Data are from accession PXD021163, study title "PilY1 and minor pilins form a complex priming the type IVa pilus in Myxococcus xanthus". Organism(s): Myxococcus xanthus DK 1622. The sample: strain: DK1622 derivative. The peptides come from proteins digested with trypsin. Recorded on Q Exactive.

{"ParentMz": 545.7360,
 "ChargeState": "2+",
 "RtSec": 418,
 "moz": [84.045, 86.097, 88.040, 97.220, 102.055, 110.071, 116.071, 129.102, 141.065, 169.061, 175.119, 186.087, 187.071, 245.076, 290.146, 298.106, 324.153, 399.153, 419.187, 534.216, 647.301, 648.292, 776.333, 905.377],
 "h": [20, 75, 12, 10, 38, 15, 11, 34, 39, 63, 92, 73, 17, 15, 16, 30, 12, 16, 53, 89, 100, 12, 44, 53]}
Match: ANEEIDEDR
Probability: 99%
Not ruled out: nothing close
Mods: none
Calculated monoisotopic mass: 1089.4574 Da
Bond coverage: 7 of 8
Observed mass: 1089.457 Da
Order not fixed by the main ion series: A1-N2
What each peak is: imm E-H2O 84.05; imm L/I 86.10; imm D 88.04; imm E 102.06; b2-NH3 169.06; y1 175.12; b2 186.09; int(DE) 245.08; y2 290.15; b3-NH3 298.11; y5 2+ 324.15; y3 419.19; y4 534.22; y5 647.30; y6 776.33; y7 905.38